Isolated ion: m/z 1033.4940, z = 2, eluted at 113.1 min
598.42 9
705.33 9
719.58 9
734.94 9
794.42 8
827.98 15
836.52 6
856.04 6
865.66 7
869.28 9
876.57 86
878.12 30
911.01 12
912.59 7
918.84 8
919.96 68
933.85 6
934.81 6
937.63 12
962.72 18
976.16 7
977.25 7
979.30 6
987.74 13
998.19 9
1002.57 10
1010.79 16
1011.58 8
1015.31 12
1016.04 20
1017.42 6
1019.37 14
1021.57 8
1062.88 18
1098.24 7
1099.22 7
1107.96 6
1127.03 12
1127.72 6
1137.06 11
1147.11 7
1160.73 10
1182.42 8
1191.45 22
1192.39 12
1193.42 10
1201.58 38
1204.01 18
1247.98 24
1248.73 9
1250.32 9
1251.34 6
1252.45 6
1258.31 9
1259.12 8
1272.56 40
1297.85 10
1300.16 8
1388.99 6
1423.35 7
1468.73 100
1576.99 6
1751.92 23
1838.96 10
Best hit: (+57.02)-GLSPWPVAYTTMDDTNLK
Chance of being right: 80%
Alternative assignments: none close
Fragment annotation:
- b5, 598.42
- y6, 705.33
- y13^2, 734.94
- b7, 794.42
- y14^2, 827.98
- y7, 836.52
- b8, 865.66
- y15^2, 876.57
- y16-18^2, 911.01
- y16^2, 919.96
- y8, 937.63
- y9-17, 1021.57
- y10, 1201.58
- y11, 1272.56
- y13, 1468.73
- y15, 1751.92
- y16, 1838.96

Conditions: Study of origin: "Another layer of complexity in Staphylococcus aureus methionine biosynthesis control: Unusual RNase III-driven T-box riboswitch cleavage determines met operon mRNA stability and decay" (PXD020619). The sample was prepared from Staphylococcus aureus subsp. aureus str. Newman. Sample details: strain: Newman; material: cells; medium: chemically defined medium without methionine; treatment: methionine addition after methionine deprivation; dose: 10 mM methionine; time: 240 min after methionine addition; method: Orbitrap Elite, label-free. The proteins were cleaved with trypsin. Ions fragmented via CID. MS2 resolution: low (0.5 m/z tolerance).